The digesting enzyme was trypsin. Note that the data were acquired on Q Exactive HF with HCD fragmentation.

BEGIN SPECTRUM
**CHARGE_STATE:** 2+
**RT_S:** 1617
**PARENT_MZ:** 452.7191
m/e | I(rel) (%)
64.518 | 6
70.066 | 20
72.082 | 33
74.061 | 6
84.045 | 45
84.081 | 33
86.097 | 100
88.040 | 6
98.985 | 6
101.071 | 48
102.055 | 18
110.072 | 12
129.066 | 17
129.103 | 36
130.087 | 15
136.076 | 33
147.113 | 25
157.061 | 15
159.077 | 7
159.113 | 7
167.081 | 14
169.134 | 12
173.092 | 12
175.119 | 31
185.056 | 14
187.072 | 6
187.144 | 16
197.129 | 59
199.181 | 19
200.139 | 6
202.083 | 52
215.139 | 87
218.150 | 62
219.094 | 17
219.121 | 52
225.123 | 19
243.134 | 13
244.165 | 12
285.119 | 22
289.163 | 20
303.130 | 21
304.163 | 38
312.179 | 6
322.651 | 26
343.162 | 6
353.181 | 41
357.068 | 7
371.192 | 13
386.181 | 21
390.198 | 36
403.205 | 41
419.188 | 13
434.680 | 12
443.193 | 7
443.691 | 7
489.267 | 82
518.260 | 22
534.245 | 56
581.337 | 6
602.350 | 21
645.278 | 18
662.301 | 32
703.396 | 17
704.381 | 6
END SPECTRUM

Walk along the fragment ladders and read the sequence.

The precursor is at m/z 452.7191, its charge is 2+, and its neutral mass is 903.424 Da.

y-ion series, C-terminus onward, starting at 19.018 (water plus a proton):
y1 175.119: +156.101 = R
y(n) 289.163: +114.044 = possibly N, or G + G
y(n) 403.205: +114.042 = N
y(n) 534.245: +131.040 = M
y(n) 662.301: +128.056 = Q
Interval from the last y ion to the full peptide (MH+): 242.13 = possibly E + L/I, or K + N (order not shown)

b ions, from the N-terminus, starting at a proton (1.007):
b2 243.134: +242.127 = possibly E + L/I, or K + N (order not shown)
b3 371.192: +128.058 = Q

The steps fix [242.127]QMN[114.044]R, where a mass stands for residues that they leave open.

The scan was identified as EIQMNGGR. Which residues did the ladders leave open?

EI accounts for the 242.127 gap (calc. 242.127).
GG accounts for the 114.044 gap (calc. 114.043).
Calculated mass 903.423 Da; observed 903.424 Da.

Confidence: 99%
Ion assignments:
ion	m/z
y1	175.119
y3	289.163
y4	403.205
y5	534.245
y6	662.301
b2	243.134
b3	371.192
y4-NH3	386.181
y6-NH3	645.278
b2-H2O	225.123
b3-H2O	353.181
a1	102.055
a2	215.139
Imm-E-H2O	84.045
Imm-L/I	86.097
Imm-Q	101.071